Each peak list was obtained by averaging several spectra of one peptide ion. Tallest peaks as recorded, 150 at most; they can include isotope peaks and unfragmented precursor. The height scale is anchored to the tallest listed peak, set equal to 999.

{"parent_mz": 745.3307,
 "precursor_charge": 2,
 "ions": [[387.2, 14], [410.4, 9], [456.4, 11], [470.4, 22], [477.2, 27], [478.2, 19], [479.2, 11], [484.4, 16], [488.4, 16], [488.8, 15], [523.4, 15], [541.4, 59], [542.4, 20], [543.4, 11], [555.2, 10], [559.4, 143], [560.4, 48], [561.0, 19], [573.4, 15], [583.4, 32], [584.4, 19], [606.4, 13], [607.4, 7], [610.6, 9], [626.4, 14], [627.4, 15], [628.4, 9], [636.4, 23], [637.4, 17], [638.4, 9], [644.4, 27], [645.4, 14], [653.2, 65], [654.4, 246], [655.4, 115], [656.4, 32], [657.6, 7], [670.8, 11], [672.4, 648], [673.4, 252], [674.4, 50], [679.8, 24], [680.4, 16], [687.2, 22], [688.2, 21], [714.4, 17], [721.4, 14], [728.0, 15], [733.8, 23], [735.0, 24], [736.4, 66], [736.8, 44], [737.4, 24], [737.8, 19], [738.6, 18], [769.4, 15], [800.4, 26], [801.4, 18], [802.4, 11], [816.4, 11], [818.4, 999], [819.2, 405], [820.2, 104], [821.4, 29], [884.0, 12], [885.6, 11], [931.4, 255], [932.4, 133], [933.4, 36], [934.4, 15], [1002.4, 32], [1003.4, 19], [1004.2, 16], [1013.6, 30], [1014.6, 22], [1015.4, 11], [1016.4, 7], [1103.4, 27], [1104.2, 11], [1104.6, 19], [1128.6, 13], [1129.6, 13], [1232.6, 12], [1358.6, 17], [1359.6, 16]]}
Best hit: VASETALPDEDDDL
Estimated confidence: 99%
Other contenders: n/a
Formula: C61H96N14O29 | Calculated mass: 1488.6468 Da | Backbone bonds with an ion: 5 of 13 | Organism: Danio rerio | Stretches of unproven order: V1-E4, P8-E10, D11-L14
Peak identities: 477.2 [y4] | 818.4 [y7] | 931.4 [y8] | 1002.4 [y9] | 1103.4 [y10] | 559.4 [b6] | 672.4 [b7] | 1013.6 [b10] | 800.4 [y7-18] | 470.4 [b5-18] | 541.4 [b6-18] | 654.4 [b7-18] | 644.4 [a7] | 736.4 [p-18^2+] | 542.4 [b6-18 13C] | 560.4 [b6 13C] | 655.4 [b7-18 13C] | 673.4 [b7 13C] | 932.4 [y8 13C] | 1003.4 [y9 13C] | 1014.6 [b10 13C]

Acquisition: Sample species: Danio rerio. Fragmented by CID. Fragment masses are of low resolution, good to about 0.5 m/z.